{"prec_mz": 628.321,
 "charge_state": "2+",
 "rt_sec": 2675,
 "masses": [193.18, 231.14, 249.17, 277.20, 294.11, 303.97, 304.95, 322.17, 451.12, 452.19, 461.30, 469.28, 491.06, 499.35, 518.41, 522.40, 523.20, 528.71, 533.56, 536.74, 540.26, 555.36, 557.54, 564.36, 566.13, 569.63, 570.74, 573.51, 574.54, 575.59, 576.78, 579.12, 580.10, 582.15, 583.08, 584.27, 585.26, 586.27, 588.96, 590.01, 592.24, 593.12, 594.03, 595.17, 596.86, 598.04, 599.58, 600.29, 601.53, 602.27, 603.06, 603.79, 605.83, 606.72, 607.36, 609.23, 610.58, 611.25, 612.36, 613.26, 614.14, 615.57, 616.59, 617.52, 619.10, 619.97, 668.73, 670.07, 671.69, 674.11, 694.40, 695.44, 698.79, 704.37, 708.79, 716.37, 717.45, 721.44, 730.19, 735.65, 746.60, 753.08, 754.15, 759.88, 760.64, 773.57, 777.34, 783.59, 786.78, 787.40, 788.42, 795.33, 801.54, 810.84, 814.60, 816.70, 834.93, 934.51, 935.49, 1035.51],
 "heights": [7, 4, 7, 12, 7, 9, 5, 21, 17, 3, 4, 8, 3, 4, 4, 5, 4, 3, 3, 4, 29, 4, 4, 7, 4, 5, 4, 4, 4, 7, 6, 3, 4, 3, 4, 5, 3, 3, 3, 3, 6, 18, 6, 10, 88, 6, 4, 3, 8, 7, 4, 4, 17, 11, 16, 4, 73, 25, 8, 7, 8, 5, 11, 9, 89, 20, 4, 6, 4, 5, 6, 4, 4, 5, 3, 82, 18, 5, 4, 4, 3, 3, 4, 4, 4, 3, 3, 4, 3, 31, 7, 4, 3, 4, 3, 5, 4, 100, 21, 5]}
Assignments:
m/z 461.30: y4
m/z 716.37: y7
m/z 787.40: y8
m/z 934.51: y9
m/z 1035.51: y10
m/z 322.17: b2
m/z 469.28: b3
m/z 540.26: b4
m/z 795.33: b7
m/z 602.27: y6-NH3
m/z 451.12: b3-H2O
m/z 777.34: b7-H2O
m/z 193.18: a1
m/z 294.11: a2
m/z 619.10: precursor-H2O++
m/z 452.19: b3-H2O isotope
m/z 717.45: y7 isotope
m/z 788.42: y8 isotope
m/z 935.49: y9 isotope
Peptide candidates: {"[Carbamidomethyl]-YTFAPSASLNK": 0.75}
Observed mass: 1254.627 Da

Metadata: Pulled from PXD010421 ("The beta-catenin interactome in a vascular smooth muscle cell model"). Sampled organism(s): Rattus norvegicus. Sample conditions: strain: A10 (ATCC CRL-1476); material: aortic vascular smooth muscle cells; medium: high glucose DMEM with 10% fetal bovine serum; treatment: rabbit serum control pull-down; extract: immunoprecipitate eluate. The proteins had been digested by trypsin. These are CID spectra acquired on LTQ Orbitrap Elite. Fragment tolerance: 0.5 m/z.